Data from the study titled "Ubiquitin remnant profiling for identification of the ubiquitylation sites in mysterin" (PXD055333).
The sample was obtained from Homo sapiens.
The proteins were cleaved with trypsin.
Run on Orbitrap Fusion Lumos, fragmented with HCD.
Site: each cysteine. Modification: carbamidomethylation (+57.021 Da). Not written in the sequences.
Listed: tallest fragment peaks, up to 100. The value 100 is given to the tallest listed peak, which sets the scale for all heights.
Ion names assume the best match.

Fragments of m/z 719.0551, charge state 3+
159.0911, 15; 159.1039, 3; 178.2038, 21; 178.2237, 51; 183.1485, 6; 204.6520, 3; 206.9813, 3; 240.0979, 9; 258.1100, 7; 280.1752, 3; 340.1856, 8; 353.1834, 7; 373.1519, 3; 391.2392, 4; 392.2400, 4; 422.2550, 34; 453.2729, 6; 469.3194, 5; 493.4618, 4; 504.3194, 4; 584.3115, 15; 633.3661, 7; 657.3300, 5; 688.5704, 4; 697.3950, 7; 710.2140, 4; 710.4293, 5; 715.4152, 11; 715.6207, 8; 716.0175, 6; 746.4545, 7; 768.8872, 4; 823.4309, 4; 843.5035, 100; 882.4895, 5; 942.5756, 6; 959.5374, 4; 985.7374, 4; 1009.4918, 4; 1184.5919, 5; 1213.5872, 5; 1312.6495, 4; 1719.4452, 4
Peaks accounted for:
391.24	y3 +MIK
504.32	y4 +I
633.37	y5 +E
746.45	y6 +L
843.50	y7 +P
422.26	y7^2
942.58	y8 +V
258.11	b2 +EQ
1213.59	b9
1312.65	b10 +V
240.10	b2-H2O
353.18	b3-H2O
823.43	b6-H2O
1009.49	b8-H2O
340.19	int(PLE)
373.15	int(EGW)
453.27	int(PLEI)
584.31	int(PLEIM)
697.40	int(PLEIMI)
159.09	W immonium
Candidate sequences:
1) EQIK(gg)LDEGWVPLEIMIK - 90%
Formula: C98H159N23O29S | Calculated monoisotopic mass: 2154.1395 Da | Share of listed intensity explained: 60% | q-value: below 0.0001 | Organism: Homo sapiens | Neutral mass: 2154.143 Da | Residues the ladder does not order: E1-Q2, I3-W9, M15-K17